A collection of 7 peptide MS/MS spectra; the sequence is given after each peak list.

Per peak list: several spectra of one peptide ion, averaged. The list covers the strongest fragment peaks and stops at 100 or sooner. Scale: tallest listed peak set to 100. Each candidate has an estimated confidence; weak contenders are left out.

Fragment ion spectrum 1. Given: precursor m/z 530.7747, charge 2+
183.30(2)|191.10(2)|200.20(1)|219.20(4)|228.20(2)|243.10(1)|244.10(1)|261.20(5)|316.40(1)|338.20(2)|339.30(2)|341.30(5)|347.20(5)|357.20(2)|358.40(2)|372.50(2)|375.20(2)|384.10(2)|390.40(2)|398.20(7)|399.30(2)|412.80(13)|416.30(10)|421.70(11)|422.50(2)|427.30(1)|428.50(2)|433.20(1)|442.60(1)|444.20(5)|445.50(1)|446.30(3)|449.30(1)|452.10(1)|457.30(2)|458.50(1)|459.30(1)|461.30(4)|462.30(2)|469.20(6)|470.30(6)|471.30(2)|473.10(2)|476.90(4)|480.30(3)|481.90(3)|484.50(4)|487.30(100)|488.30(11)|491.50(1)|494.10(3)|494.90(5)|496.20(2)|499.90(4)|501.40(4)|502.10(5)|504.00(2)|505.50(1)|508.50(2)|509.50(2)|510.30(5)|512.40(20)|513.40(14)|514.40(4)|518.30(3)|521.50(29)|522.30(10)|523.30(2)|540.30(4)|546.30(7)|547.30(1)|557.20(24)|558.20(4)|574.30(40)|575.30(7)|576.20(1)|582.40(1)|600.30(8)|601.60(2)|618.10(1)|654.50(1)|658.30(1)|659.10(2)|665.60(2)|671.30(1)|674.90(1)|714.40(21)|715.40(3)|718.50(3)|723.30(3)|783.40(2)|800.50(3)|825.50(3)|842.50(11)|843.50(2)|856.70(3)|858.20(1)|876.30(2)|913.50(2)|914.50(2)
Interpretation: FAQNIPENK, probability 0.99
Bond coverage: 6 of 8; From protein: Homoaconitase, mitochondrial (lys2, Q9UT74); Position in protein: 71-79; Organism: Schizosaccharomyces pombe; Residues the ladder does not order: F1-A2, P6-E7
Assignments: 261.20 = y2, 487.30 = y4, 600.30 = y5, 714.40 = y6, 842.50 = y7, 421.70 = y7 2+, 219.20 = b2, 347.20 = b3, 461.30 = b4, 574.30 = b5, 800.50 = b7, 914.50 = b8, 469.20 = y4-H2O, 825.50 = y7-NH3, 412.80 = y7-H2O 2+, 444.20 = b4-NH3, 546.30 = a5, 462.30 = b4 13C, 488.30 = y4 13C, 575.30 = b5 13C, 715.40 = y6 13C, 843.50 = y7 13C

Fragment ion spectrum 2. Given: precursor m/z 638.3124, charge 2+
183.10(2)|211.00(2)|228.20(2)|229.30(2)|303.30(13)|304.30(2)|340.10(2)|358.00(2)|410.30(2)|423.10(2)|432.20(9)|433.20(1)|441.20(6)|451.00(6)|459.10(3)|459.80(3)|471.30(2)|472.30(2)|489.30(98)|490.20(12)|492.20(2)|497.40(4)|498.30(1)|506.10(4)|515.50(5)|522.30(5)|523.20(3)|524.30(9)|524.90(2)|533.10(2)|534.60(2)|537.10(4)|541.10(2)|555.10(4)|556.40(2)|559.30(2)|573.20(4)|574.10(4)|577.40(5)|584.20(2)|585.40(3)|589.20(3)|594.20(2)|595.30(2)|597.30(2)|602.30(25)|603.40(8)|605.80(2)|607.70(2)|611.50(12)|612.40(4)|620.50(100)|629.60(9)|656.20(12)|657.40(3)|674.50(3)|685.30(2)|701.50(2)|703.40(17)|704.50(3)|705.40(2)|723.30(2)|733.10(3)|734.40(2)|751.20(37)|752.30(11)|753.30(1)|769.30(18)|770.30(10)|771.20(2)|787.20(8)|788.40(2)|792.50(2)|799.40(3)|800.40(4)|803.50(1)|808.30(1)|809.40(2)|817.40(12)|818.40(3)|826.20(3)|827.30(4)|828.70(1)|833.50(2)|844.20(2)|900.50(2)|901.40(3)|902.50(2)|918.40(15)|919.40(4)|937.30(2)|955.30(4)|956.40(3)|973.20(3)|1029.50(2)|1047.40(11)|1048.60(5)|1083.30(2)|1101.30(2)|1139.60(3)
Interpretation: EVETNTIGEQR, probability 0.99
Bond coverage: 8 of 10; From protein: Probable delta-1-pyrroline-5-carboxylate dehydrogenase (SPBC24C6.04, O74766); Position in protein: 53-63; Organism: Schizosaccharomyces pombe; Residues the ladder does not order: E1-V2, Q10-R11
Assignments: 303.30 = y2, 432.20 = y3, 489.30 = y4, 602.30 = y5, 703.40 = y6, 817.40 = y7, 918.40 = y8, 459.80 = y8 2+, 1047.40 = y9, 524.30 = y9 2+, 459.10 = b4, 573.20 = b5, 471.30 = y4-H2O, 584.20 = y5-H2O, 685.30 = y6-H2O, 799.40 = y7-H2O, 800.40 = y7-NH3, 900.50 = y8-H2O, 901.40 = y8-NH3, 1029.50 = y9-H2O, 340.10 = b3-H2O, 441.20 = b4-H2O, 656.20 = b6-H2O, 769.30 = b7-H2O, 827.30 = b8-NH3, 629.60 = precursor-H2O 2+, 433.20 = y3 13C, 490.20 = y4 13C, 603.40 = y5 13C, 704.50 = y6 13C, 818.40 = y7 13C, 902.50 = y8-NH3 13C, 919.40 = y8 13C, 1048.60 = y9 13C

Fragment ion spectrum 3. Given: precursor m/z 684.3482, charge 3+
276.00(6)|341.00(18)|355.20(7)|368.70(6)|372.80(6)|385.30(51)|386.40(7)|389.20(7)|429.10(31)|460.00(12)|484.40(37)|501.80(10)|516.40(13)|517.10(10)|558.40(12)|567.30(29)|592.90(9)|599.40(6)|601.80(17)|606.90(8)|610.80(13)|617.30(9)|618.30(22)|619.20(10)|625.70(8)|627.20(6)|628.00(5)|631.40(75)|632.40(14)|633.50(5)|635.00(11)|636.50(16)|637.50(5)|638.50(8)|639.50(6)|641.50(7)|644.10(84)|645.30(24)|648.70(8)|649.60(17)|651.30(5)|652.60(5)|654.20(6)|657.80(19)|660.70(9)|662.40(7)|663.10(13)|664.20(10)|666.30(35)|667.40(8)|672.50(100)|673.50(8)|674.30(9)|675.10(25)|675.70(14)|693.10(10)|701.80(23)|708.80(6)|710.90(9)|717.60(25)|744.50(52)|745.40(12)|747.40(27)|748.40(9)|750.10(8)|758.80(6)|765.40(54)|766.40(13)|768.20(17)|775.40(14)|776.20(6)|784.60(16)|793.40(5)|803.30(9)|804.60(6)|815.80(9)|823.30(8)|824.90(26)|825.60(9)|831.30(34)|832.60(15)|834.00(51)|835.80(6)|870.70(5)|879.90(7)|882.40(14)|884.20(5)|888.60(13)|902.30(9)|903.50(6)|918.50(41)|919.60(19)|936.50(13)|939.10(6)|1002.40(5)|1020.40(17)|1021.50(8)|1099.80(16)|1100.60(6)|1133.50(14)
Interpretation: DC[Carbamidomethyl]LQTFPSAISSIM[Oxidation]VPLR, probability 0.99
Bond coverage: 14 of 17; From protein: Intracellular protein transport protein uso1 (uso1, Q09857); Position in protein: 152-169; Organism: Schizosaccharomyces pombe; Residues the ladder does not order: D1-C2, P7-A9
Assignments: 385.30 = y3, 484.40 = y4, 631.40 = y5, 744.50 = y6, 372.80 = y6 2+, 918.50 = y8, 460.00 = y8 2+, 516.40 = y9 2+, 644.10 = y12 2+, 717.60 = y13 2+, 768.20 = y14 2+, 888.60 = y16 2+, 276.00 = b2, 389.20 = b3, 618.30 = b5, 765.40 = b6, 1020.40 = b9, 1133.50 = b10, 567.30 = b10 2+, 610.80 = b11 2+, 710.90 = b13 2+, 784.60 = b14 2+, 834.00 = b15 2+, 882.40 = b16 2+, 939.10 = b17 2+, 747.40 = b6-H2O, 501.80 = b9-H2O 2+, 775.40 = b14-H2O 2+, 386.40 = y3 13C, 619.20 = b5 13C, 632.40 = y5 13C, 745.40 = y6 13C, 748.40 = b6-H2O 13C, 766.40 = b6 13C, 919.60 = y8 13C, 1021.50 = b9 13C

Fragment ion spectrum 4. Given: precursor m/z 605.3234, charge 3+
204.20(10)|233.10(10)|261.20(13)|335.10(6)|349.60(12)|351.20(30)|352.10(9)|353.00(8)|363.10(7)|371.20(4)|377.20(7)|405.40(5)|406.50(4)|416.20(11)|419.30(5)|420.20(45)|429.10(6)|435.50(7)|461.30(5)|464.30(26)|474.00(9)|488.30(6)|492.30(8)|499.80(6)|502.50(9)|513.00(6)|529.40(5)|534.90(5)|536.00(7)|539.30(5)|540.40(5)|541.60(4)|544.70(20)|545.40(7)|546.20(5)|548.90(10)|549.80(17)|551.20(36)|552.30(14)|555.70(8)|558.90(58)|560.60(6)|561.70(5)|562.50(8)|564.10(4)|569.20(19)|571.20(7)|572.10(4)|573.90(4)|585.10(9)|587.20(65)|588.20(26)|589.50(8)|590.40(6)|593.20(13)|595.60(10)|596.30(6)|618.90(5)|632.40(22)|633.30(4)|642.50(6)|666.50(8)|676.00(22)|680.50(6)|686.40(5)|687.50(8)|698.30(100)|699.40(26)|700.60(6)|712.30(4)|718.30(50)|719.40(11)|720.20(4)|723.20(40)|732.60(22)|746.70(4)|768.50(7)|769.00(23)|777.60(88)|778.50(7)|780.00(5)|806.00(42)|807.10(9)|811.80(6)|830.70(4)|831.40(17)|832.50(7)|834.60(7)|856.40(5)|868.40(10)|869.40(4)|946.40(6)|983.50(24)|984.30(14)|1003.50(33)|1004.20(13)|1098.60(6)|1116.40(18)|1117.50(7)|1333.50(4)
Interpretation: FLPTC[Carbamidomethyl]VIDGIFSLFGK, probability 0.99
Bond coverage: 10 of 15; From protein: UPF0744 protein C106.03 (SPBC106.03, Q9URV8); Position in protein: 330-345; Organism: Schizosaccharomyces pombe; Residues the ladder does not order: F1-L2, P3-V6, G15-K16
Assignments: 204.20 = y2, 351.20 = y3, 464.30 = y4, 551.20 = y5, 698.30 = y6, 349.60 = y6 2+, 868.40 = y8, 983.50 = y9, 492.30 = y9 2+, 548.90 = y10 2+, 777.60 = y14 2+, 261.20 = b2, 718.30 = b6, 831.40 = b7, 416.20 = b7 2+, 946.40 = b8, 474.00 = b8 2+, 1003.50 = b9, 502.50 = b9 2+, 1116.40 = b10, 558.90 = b10 2+, 632.40 = b11 2+, 676.00 = b12 2+, 732.60 = b13 2+, 806.00 = b14 2+, 549.80 = b10-H2O 2+, 723.20 = b13-H2O 2+, 233.10 = a2, 352.10 = y3 13C, 552.30 = y5 13C, 699.40 = y6 13C, 719.40 = b6 13C, 832.50 = b7 13C, 869.40 = y8 13C, 1117.50 = b10 13C

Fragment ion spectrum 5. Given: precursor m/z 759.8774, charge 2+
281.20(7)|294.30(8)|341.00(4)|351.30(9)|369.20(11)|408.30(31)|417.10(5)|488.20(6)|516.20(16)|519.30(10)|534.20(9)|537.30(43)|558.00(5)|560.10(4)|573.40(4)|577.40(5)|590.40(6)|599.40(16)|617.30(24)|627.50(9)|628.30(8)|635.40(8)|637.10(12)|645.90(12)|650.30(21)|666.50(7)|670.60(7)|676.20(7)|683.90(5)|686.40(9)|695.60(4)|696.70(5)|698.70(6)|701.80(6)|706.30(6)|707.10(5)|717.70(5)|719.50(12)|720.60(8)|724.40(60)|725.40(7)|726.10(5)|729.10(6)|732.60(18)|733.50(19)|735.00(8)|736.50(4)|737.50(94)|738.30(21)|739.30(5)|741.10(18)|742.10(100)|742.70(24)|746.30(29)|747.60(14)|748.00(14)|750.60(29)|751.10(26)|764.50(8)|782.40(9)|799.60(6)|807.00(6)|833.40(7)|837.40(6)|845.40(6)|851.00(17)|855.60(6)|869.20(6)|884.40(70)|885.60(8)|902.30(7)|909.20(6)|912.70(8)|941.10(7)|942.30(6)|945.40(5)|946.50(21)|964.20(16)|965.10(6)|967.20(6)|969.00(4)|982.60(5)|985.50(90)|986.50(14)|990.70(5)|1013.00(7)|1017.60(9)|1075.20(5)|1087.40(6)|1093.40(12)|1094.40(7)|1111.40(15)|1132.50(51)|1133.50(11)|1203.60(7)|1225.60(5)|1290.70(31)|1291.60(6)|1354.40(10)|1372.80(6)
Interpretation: EVSAFTFSIENFK, probability 0.99
Bond coverage: 10 of 12; From protein: Dehydrodolichyl diphosphate synthase complex subunit SPAC4D7.04c (SPAC4D7.04c, O14171); Position in protein: 81-93; Organism: Schizosaccharomyces pombe; Residues the ladder does not order: E1-V2, F12-K13
Assignments: 294.30 = y2, 408.30 = y3, 537.30 = y4, 650.30 = y5, 737.50 = y6, 884.40 = y7, 985.50 = y8, 1132.50 = y9, 1203.60 = y10, 1290.70 = y11, 645.90 = y11 2+, 534.20 = b5, 635.40 = b6, 782.40 = b7, 982.60 = b9, 1111.40 = b10, 1225.60 = b11, 519.30 = y4-H2O, 516.20 = b5-H2O, 617.30 = b6-H2O, 764.50 = b7-H2O, 1093.40 = b10-H2O, 369.20 = b4-H2O or y6 2+, 751.10 = precursor-H2O 2+, 885.60 = y7 13C, 986.50 = y8 13C, 1094.40 = b10-H2O 13C, 1133.50 = y9 13C, 1291.60 = y11 13C

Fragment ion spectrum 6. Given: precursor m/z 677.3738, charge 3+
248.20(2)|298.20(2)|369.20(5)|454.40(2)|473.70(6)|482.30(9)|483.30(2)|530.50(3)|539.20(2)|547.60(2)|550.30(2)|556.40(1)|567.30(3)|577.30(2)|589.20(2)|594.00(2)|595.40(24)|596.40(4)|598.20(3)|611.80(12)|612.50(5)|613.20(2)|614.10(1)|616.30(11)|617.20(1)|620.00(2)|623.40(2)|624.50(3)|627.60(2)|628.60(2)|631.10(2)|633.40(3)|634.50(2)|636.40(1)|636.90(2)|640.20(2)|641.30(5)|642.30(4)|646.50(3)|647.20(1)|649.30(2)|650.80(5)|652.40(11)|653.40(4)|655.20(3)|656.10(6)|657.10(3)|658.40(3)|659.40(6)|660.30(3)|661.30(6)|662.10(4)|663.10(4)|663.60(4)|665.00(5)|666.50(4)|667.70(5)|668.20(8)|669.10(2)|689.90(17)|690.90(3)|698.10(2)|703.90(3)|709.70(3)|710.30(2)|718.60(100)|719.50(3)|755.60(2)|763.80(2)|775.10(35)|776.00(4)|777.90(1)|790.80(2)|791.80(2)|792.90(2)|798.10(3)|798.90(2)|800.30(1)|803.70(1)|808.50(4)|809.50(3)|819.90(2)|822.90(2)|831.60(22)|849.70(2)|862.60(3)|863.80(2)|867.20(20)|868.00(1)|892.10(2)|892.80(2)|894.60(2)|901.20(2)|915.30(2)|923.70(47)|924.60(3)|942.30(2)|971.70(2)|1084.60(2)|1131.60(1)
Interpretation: AILAILGGVYLHQGFNDTK, probability 0.99
Bond coverage: 11 of 18; From protein: Large ribosomal subunit protein mL44 (mrpl3, O43042); Position in protein: 176-194; Organism: Schizosaccharomyces pombe; Residues the ladder does not order: A1-I2, Y10-L11, H12-G14, F15-D17, T18-K19
Assignments: 661.30 = y11 2+, 689.90 = y12 2+, 718.60 = y13 2+, 775.10 = y14 2+, 831.60 = y15 2+, 867.20 = y16 2+, 923.70 = y17 2+, 616.30 = y17 3+, 298.20 = b3, 369.20 = b4, 482.30 = b5, 595.40 = b6, 652.40 = b7, 808.50 = b9, 1084.60 = b11, 703.90 = b14 2+, 892.10 = b17 2+, 611.80 = y10 2+ or b12 2+, 483.30 = b5 13C, 596.40 = b6 13C, 653.40 = b7 13C

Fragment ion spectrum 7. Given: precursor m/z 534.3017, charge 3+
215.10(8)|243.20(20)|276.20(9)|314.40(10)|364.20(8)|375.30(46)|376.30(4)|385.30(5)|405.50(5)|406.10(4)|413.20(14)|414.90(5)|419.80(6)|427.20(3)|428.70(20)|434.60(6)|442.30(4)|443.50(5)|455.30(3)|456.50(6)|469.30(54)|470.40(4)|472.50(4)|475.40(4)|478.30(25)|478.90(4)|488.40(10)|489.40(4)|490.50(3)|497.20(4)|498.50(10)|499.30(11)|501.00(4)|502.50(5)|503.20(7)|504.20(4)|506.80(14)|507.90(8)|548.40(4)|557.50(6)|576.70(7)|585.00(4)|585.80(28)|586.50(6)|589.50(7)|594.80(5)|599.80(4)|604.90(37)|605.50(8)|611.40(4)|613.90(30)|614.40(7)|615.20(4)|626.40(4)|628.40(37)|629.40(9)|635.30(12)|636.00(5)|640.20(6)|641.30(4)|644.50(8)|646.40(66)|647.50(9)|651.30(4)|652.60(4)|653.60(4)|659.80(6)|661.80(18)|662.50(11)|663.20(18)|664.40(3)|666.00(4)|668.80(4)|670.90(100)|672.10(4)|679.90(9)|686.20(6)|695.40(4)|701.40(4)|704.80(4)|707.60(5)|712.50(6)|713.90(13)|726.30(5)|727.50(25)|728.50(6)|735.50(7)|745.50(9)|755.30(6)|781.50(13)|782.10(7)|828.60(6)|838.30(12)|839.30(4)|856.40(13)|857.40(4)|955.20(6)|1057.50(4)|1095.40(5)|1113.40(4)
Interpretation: IEAVINDTVGTLVTR, probability 0.99
Bond coverage: 11 of 14; From protein: Hexokinase-2 (hxk2, P50521); Position in protein: 191-205; Organism: Schizosaccharomyces pombe; Residues the ladder does not order: I1-E2, I5-D7
Assignments: 276.20 = y2, 375.30 = y3, 488.40 = y4, 589.50 = y5, 646.40 = y6, 745.50 = y7, 644.50 = y12 2+, 679.90 = y13 2+, 243.20 = b2, 314.40 = b3, 413.20 = b4, 755.30 = b7, 856.40 = b8, 428.70 = b8 2+, 478.30 = b9 2+, 506.80 = b10 2+, 613.90 = b12 2+, 713.90 = b14 2+, 628.40 = y6-H2O, 670.90 = y13-H2O 2+, 469.30 = b9-H2O 2+, 604.90 = b12-H2O 2+, 215.10 = a2, 727.50 = y7-H2O or a7, 376.30 = y3 13C, 489.40 = y4 13C, 629.40 = y6-H2O 13C, 647.50 = y6 13C, 857.40 = b8 13C

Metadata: Species of origin: Schizosaccharomyces pombe. Ions fragmented via CID. Expect fragment mass errors of up to 0.5 m/z.